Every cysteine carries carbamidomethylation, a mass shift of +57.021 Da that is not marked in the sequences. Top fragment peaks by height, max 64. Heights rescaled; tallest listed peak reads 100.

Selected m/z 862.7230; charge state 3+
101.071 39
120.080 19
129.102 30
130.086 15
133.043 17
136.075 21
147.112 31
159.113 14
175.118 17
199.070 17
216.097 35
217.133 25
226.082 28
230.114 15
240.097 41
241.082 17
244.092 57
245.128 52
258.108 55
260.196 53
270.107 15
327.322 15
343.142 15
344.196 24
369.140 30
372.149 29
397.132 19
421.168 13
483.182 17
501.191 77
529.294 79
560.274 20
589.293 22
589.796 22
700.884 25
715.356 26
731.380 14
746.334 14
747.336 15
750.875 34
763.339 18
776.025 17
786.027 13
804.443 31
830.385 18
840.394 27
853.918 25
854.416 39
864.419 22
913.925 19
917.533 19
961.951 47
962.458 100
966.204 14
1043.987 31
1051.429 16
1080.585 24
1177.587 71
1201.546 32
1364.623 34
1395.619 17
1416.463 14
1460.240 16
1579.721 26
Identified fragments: 101.071 -> immonium Q, 120.080 -> immonium F, 129.102 -> y1-H2O, 130.086 -> y1-NH3, 136.075 -> immonium Y, 147.112 -> y1, 216.097 -> a2, 226.082 -> b2-H2O, 244.092 -> b2, 260.196 -> y2, 270.107 -> int. PGD, 344.196 -> int. PFV, 372.149 -> b3, 421.168 -> int. QEY, 483.182 -> b4-H2O, 501.191 -> b4, 529.294 -> y5, 589.293 -> y11^2, 589.796 -> y11^2 M+1, 715.356 -> y7, 830.385 -> y8, 961.951 -> y18^2, 962.458 -> y18^2 M+1, 1177.587 -> y11, 1579.721 -> y15
Likeliest peptide: NEQEYPFVSEGEPHIDGEPGDLK
Reliability: confident, 99%
Molecular formula: C113H164N28O42
Calculated mass: 2585.1558 Da
Cleavages seen: 11 of 22
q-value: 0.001
Observed mass: 2585.147 Da
Order taken from the database: N1-E2, P6-V8, S9-E12, P13-I15, G17-E18, P19-D21

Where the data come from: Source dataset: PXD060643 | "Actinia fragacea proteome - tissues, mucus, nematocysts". Species of origin: Actinia fragacea. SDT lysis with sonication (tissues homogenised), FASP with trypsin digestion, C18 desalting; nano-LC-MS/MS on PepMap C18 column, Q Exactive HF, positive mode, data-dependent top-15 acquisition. Sample conditions: material: nematocysts; extract: SDT buffer protein extract, trypsin digest. The protease here was trypsin. The mass spectrometer used for acquisition was Q Exactive HF.